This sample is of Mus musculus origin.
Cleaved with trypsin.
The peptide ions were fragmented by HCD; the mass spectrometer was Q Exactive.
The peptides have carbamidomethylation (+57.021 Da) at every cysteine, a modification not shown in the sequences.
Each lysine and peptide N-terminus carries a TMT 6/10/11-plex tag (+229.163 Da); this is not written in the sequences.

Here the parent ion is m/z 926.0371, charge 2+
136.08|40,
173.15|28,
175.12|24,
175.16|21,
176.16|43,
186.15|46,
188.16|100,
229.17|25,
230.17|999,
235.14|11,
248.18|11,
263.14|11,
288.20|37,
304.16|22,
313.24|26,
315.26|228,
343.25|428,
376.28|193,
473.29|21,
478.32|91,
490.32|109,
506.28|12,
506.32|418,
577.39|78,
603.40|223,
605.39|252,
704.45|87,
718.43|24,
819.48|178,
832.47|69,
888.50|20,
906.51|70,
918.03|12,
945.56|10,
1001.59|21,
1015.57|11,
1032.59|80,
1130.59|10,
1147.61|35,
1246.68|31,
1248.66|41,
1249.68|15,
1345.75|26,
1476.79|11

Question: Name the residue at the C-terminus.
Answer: The residue is lysine (K).

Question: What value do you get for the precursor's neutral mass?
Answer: In daltons, 1850.060, from (m/z − 1.00728) × 2.

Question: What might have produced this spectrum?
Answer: LYVVDSINDLNK (prob. 99%)

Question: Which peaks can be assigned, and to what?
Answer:
mz,ion
376.28,y1
490.32,y2
603.40,y3
718.43,y4
832.47,y5
945.56,y6
1032.59,y7
1147.61,y8
1246.68,y9
1345.75,y10
343.25,b1
506.32,b2
605.39,b3
704.45,b4
819.48,b5
906.51,b6
1248.66,b9
473.29,y2-NH3
1015.57,y7-NH3
1130.59,y8-NH3
888.50,b6-H2O
1001.59,b7-H2O
315.26,a1
478.32,a2
577.39,a3
235.14,int YV-CO
263.14,int YV
136.08,immonium Y
230.17,intact tag

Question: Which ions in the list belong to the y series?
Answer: y1, y2, y3, y4, y5, y6, y7, y8, y9 and y10.

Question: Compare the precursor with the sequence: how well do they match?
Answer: Computed m/z 926.0350, giving +2.2 ppm error.